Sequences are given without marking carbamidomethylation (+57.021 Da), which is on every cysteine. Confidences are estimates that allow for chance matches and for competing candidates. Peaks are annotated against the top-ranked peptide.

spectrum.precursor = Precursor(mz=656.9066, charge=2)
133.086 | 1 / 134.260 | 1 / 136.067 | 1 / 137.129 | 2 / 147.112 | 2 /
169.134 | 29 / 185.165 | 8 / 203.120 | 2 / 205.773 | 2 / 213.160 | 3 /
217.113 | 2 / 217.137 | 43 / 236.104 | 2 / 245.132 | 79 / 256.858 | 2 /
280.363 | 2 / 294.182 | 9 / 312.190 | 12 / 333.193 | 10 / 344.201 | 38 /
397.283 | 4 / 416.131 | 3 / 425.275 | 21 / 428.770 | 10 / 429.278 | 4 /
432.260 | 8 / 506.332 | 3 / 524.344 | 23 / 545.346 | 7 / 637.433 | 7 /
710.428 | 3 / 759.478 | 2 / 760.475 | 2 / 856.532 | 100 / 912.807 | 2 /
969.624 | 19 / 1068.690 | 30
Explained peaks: 147.112 y1, 185.165 int(VI-CO), 213.160 int(VI), 217.137 a2, 245.132 b2, 294.182 int(IPT-H2O), 312.190 int(IPT), 333.193 y2, 344.201 b3, 425.275 int(IPTI), 428.770 y7²⁺, 432.260 y3, 524.344 int(PTIIV), 545.346 y4, 710.428 int(PTIIVW), 759.478 y6, 856.532 y7, 969.624 y8, 1068.690 y9
Best candidate: LMVIPTIIVWK
Est. probability: 99%
PTMs: none
Formula: C65H109N13O13S
Theoretical neutral mass: 1311.7989 Da
Error: -0.2 ppm
Share of listed intensity explained: 86%
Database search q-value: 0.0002
Source protein: Thioredoxin domain-containing protein 17 (LOC113508756, A0A7E5X5B1)
Position in protein: 92-102

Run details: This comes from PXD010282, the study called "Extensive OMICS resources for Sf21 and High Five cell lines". Species in the dataset: Spodoptera frugiperda and Trichoplusia ni. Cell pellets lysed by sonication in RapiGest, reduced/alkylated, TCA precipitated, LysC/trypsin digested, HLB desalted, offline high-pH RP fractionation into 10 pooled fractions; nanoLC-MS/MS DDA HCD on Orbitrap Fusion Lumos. Recorded for this sample: strain: High Five; material: cells; extract: tryptic peptides, high pH reversed-phase prefractionated; method: MaxQuant Andromeda peak list, HCD FTMS. enzyme=trypsin. These are deconvoluted peaks, so an ion of higher charge, the precursor included, can appear at its 1+ m/z.